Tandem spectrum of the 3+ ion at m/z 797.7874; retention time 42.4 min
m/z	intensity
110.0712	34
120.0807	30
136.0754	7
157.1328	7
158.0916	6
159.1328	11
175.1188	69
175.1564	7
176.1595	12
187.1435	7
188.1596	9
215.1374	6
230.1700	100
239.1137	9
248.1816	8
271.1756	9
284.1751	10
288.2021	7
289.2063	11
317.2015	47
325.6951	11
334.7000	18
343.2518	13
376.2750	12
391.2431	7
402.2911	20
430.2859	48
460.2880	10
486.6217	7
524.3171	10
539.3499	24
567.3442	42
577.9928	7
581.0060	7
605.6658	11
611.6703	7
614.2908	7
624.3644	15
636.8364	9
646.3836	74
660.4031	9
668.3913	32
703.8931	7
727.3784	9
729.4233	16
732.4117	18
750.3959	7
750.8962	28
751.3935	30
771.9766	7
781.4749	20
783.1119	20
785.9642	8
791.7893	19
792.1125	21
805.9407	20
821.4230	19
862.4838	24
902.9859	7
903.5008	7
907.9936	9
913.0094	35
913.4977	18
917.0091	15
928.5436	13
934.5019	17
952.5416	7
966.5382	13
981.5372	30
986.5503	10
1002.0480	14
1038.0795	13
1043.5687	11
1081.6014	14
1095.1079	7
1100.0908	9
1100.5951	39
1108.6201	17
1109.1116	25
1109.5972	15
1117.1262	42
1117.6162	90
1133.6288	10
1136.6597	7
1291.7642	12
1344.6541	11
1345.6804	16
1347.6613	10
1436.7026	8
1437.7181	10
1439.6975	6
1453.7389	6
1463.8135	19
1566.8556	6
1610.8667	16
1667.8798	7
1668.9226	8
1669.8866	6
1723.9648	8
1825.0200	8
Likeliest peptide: unknown

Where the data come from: The analysed material came from Homo sapiens. Experimental condition: material: vitreous humor. The proteins underwent trypsin digestion. Recorded with HCD fragmentation (instrument: Orbitrap Exploris 480).